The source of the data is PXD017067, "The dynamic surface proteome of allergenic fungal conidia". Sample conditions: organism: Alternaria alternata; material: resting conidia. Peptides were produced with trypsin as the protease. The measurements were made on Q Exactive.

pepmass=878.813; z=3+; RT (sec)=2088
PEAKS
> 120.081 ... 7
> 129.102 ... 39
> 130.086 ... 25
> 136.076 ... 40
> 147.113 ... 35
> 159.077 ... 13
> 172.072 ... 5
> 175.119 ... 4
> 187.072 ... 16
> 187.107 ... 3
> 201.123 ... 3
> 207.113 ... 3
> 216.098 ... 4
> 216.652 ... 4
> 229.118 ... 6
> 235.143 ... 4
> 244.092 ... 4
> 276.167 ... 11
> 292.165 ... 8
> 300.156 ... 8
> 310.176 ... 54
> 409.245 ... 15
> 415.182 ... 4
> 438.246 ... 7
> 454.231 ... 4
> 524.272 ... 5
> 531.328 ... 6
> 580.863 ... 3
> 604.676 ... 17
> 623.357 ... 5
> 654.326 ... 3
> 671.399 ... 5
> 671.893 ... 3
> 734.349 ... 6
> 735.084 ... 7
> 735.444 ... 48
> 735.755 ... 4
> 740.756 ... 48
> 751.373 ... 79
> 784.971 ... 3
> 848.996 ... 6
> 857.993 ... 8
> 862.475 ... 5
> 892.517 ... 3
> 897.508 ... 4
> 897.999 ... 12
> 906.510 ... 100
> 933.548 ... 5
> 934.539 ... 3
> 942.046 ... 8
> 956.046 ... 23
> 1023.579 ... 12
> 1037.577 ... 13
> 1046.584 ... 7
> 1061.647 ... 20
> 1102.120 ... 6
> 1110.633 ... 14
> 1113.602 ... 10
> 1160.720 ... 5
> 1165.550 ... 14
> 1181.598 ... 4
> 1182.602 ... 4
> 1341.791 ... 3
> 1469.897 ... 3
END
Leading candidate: DAIDPPSRPTDKPLRLPLQDVYK - high
Modified residues: none | Chemical formula: C118H192N32O36 | Calculated mass: 2633.4177 Da | Observed mass: 2633.417 Da | Order not fixed by the main ion series: D1-A2, P5-D11, P13-L16, P17-Q19
Ions assigned: y1 147.113 | y2 310.176 | y3 409.245 | y4 524.272 | y7 862.475 | y11 1341.791 | y11^2+ 671.399 | y12 1469.897 | y12^2+ 735.444 | y19^2+ 1110.633 | b2 187.072 | b3 300.156 | b4 415.182 | b11 1165.550 | b20^2+ 1113.602 | y1-H2O 129.102 | y1-NH3 130.086 | y2-H2O 292.165 | y19-NH3^2+ 1102.120 | a2 159.077 | internal-PPSR 438.246 | internal-PLQD 454.231 | internal-PSRPTD 654.326 | immonium Y 136.076